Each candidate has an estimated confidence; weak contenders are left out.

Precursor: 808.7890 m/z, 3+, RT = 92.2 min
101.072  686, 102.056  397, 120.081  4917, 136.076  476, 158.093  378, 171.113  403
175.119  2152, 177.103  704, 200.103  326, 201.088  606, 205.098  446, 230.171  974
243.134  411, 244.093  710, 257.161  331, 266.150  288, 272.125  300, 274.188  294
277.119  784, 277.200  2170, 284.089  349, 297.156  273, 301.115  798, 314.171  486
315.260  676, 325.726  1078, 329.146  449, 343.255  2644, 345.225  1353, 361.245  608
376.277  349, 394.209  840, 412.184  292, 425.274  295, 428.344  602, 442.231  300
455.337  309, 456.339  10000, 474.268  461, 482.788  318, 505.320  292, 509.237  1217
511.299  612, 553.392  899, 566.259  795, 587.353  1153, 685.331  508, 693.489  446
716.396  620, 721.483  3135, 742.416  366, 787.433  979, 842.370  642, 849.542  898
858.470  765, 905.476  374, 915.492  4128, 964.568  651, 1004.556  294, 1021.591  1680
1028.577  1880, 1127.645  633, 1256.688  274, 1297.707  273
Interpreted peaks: 175.119 = y1 +R | 274.188 = y2 +V | 345.225 = y3 +A | 474.268 = y4 +E | 587.353 = y5 +L | 716.396 = y6 +E | 787.433 = y7 +A | 858.470 = y8 +A | 915.492 = y9 +G | 1028.577 = y10 +L | 1127.645 = y11 +V | 1256.688 = y12 +E | 343.255 = b1 +(+229.16)-L | 456.339 = b2 +L | 553.392 = b3 +P | 721.483 = b5 +PA | 849.542 = b6 +Q | 964.568 = b7 +D | 1021.591 = b8 +G | 1297.707 = b10 +FE | 158.093 = y1-NH3 | 257.161 = y2-NH3 | 1004.556 = b8-NH3 | 315.260 = a1 | 428.344 = a2 | 693.489 = a5 | 171.113 = int LG | 177.103 = int GF-CO | 200.103 = int AQ | 201.088 = int AE | 205.098 = int GF | 243.134 = int EL | 244.093 = int QD | 266.150 = int PPA | 272.125 = int AAE | 277.119 = int FE | 297.156 = int PAQ | 301.115 = int QDG | 314.171 = int AEL | 329.146 = int GAAE | 394.209 = int PPAQ | 412.184 = int PAQD | 509.237 = int PPAQD | 566.259 = int PPAQDG | 101.072 = imm Q | 102.056 = imm E | 120.081 = imm F | 230.171 = tag ion
Call: (+229.16)-LLPPAQDGFEVLGAAELEAVR
Conf.: 99%
Molecular formula: C107[13C]4H179N26[15N]O33
Calculated mass: 2423.3263 Da
Precursor mass error: +7.8 ppm
Share of listed intensity explained: 86%
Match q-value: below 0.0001
Neutral mass: 2423.345 Da
Stretches of unproven order: P4-A5

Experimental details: The material is from Mus musculus. Recorded for this sample: material: skeletal muscle. Digested with trypsin. These spectra were measured on Q Exactive HF.